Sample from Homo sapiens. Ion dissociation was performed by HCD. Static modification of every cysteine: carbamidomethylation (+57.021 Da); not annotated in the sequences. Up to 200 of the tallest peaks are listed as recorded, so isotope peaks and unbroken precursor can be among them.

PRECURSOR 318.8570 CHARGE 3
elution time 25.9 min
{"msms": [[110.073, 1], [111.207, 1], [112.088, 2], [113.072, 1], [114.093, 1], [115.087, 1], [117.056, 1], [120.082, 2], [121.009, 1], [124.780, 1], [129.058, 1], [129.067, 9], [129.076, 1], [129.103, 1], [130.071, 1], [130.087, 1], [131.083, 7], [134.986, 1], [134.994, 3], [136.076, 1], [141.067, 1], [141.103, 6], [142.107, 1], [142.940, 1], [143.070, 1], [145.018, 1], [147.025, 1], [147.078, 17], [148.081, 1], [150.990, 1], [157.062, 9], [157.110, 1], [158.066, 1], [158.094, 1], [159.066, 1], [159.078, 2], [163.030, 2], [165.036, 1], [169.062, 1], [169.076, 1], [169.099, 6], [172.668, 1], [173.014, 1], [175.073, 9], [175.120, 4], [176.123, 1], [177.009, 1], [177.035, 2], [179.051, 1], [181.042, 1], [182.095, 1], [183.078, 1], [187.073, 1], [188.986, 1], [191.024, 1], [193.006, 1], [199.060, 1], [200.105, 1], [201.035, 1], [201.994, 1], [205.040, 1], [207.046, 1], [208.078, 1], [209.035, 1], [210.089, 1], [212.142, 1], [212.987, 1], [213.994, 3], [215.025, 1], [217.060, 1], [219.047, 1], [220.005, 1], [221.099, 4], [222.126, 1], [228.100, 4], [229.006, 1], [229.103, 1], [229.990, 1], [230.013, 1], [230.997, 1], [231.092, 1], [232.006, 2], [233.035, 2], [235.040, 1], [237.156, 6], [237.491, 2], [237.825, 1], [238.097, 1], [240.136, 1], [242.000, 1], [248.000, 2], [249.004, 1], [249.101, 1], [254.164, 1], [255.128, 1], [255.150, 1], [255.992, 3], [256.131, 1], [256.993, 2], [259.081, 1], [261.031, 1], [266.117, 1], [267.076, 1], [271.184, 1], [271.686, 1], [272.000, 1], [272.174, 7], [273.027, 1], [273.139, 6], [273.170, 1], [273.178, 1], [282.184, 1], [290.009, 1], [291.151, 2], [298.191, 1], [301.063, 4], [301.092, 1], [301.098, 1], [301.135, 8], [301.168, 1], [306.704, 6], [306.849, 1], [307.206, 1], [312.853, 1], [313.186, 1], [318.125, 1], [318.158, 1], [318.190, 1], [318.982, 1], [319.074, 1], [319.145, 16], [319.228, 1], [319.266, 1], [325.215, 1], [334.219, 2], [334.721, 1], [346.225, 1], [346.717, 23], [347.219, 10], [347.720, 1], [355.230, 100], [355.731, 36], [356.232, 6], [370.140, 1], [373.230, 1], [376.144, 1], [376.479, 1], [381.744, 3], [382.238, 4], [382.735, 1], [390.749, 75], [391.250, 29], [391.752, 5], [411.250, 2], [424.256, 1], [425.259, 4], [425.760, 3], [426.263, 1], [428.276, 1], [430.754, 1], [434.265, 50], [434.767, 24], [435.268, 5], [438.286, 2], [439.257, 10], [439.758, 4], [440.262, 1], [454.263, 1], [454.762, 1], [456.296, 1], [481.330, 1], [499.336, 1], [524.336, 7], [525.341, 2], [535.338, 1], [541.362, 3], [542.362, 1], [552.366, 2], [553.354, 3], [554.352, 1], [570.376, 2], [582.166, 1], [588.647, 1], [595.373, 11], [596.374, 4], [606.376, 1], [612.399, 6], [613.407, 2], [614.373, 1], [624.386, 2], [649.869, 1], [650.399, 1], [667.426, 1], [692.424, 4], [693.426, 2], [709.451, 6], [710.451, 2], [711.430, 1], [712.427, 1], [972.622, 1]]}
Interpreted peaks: 175.120 (y1 +R) | 272.174 (y2 +P) | 428.276 (y3 +R) | 541.362 (y4 +L) | 271.184 (y4²⁺) | 612.399 (y5 +A) | 306.704 (y5²⁺) | 709.451 (y6 +P) | 355.230 (y6²⁺) | 237.156 (y6³⁺) | 390.749 (y7²⁺ +A) | 434.265 (y8²⁺ +S) | 175.073 (b2 +SS) | 157.110 (y1-H2O) | 158.094 (y1-NH3) | 254.164 (y2-H2O) | 255.150 (y2-NH3) | 411.250 (y3-NH3) | 524.336 (y4-NH3) | 595.373 (y5-NH3) | 298.191 (y5-NH3²⁺) | 692.424 (y6-NH3) | 346.717 (y6-NH3²⁺) | 382.238 (y7-NH3²⁺) | 425.259 (y8-H2O²⁺) | 157.062 (b2-H2O) | 228.100 (b3-H2O) | 147.078 (a2) | 312.853 (p-H2O³⁺) | 131.083 (internal-SA-CO) | 141.067 (internal-SA-H2O) | 141.103 (internal-AP-CO) | 159.078 (internal-SA) | 169.099 (internal-AP) | 240.136 (internal-APA) | 256.131 (internal-SAP) | 282.184 (internal-PAL) | 438.286 (internal-PALR) | 535.338 (internal-PALRP) | 112.088 (imm(R-NH3)) | 142.107 (internal-AP-CO+i) | 148.081 (a2+i) | 158.066 (b2-H2O+i) | 176.123 (y1+i) | 229.103 (b3-H2O+i) | 237.491 (y6³⁺+i) | 237.825 (y6³⁺+2i) | 271.686 (y4²⁺+i) | 307.206 (y5²⁺+i) | 313.186 (p-H2O³⁺+i) | 347.219 (y6-NH3²⁺+i) | 347.720 (y6-NH3²⁺+2i) | 355.731 (y6²⁺+i) | 356.232 (y6²⁺+2i) | 382.735 (y7-NH3²⁺+i) | 391.250 (y7²⁺+i) | 391.752 (y7²⁺+2i) | 425.760 (y8-H2O²⁺+i) | 426.263 (y8-H2O²⁺+2i) | 434.767 (y8²⁺+i) | 435.268 (y8²⁺+2i) | 525.341 (y4-NH3+i) | 542.362 (y4+i) | 596.374 (y5-NH3+i) | 613.407 (y5+i) | 693.426 (y6-NH3+i) | 710.451 (y6+i)
Best candidate: SSAPALRPR
Conf.: 0.99
PTMs: none
Formula: C40H71N15O12
Calculated mass: 953.5407 Da
Mass error: +8.9 ppm
Matched intensity: 77%
Backbone bonds with an ion: 8 of 8
From protein: Putative uncharacterized protein C19orf73 (C19orf73, Q9NVV2)
Protein positions: 110-118
Taxon: Homo sapiens